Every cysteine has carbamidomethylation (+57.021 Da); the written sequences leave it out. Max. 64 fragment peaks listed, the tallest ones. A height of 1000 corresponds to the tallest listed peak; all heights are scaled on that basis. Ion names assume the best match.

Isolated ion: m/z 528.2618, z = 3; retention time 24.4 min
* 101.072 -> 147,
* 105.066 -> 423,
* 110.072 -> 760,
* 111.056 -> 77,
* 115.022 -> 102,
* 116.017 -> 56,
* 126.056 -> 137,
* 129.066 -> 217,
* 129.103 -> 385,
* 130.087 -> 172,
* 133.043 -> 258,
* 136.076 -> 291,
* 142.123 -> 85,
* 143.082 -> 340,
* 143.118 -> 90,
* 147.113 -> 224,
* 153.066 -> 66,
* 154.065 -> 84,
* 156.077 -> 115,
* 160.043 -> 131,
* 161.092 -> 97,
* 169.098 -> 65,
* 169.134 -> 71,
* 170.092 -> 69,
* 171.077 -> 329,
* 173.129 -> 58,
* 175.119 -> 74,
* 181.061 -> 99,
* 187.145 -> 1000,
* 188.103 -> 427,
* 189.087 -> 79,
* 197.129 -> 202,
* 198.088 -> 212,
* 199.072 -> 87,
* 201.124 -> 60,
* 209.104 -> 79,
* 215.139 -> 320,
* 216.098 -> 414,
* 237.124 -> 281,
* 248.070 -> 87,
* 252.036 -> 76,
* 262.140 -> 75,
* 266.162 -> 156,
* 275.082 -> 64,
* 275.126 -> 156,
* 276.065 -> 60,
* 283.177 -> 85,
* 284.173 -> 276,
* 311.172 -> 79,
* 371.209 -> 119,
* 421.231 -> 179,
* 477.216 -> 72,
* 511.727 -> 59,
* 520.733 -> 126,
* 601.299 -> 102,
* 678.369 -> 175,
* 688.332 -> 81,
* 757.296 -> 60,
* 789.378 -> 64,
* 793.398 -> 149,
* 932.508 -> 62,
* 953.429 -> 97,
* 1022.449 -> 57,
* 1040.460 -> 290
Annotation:
110.072 immonium H
129.103 y1-H2O
130.087 y1-NH3
133.043 immonium C(cam)
147.113 y1
188.103 a2
198.088 b2-H2O
199.072 b2-NH3
216.098 b2
266.162 y2-H2O
284.173 y2
421.231 y3
477.216 y8^2+
511.727 y9-H2O^2+
520.733 y9^2+
678.369 y6
793.398 y7
953.429 y8
1022.449 y9-H2O
1040.460 y9
Proposed peptides:
1. NTLTLSCDGSLHHK [firm]
PTMs: only the fixed ones; Calculated monoisotopic mass: 1581.7569 Da; Mass error: +4.2 ppm; Cleavages seen: 8 of 13; Protein match: Apolipoprotein B (APOB, A0A3Q2HRX3); Position in protein: 1411-1424; Protein's organism: Equus caballus; Neutral mass: 1581.764 Da

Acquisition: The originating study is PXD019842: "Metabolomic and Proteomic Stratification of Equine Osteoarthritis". The sample comes from Equus caballus. Sample details: material: synovial fluid; extract: native (no depletion). enzyme=trypsin. Spectra from Q Exactive.